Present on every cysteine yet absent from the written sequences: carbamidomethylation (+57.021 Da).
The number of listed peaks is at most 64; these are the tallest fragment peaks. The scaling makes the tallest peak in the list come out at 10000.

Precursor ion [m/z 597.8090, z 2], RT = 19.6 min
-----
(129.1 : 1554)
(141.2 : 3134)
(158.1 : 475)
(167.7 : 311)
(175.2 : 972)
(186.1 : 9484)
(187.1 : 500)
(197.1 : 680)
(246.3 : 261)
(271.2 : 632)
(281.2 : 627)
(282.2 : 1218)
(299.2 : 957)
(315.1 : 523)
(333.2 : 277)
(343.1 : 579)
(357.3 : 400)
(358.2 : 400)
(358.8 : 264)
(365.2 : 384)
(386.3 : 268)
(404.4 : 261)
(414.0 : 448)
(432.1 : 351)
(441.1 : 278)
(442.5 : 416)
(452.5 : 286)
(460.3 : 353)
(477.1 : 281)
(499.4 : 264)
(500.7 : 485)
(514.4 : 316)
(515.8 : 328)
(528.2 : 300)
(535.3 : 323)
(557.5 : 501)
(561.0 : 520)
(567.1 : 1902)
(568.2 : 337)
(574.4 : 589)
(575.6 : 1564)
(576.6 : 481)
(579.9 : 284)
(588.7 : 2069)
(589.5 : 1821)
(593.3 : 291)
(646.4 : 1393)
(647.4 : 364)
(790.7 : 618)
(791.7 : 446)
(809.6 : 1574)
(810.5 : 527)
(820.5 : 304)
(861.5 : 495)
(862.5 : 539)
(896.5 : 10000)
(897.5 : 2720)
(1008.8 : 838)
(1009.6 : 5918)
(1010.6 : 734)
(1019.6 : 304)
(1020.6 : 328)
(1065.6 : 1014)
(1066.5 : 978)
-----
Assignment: KGFASEQ[Deamidated]AISR
Estimated confidence: probable, 90%
Matched intensity: 34%
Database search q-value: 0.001
Residues whose order the peaks leave open: S5-A8, I9-S10
What each peak is: y1 (175.2) | b2 (186.1) | b3 (333.2) | y3-H2O (357.3) | y3-NH3 (358.2) | b4-H2O (386.3) | b4 (404.4) | parent-H2O 2+ (588.7) | b8 (820.5) | y8 (862.5) | y9 (1009.6) | y9 isotope (1010.6) | b10 (1020.6) | y10 (1066.5)

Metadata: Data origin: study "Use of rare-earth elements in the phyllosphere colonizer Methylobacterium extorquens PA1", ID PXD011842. The sample analysed here came from Methylorubrum extorquens PA1. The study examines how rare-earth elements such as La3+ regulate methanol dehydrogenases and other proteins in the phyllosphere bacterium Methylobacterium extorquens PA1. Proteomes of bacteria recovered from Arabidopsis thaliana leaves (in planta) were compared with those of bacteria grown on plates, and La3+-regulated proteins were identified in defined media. Sample details: strain: PA1; material: bacterial cells. The protease used was trypsin. Run on Orbitrap Fusion, fragmented with HCD. Expect fragment mass errors of up to 0.5 m/z.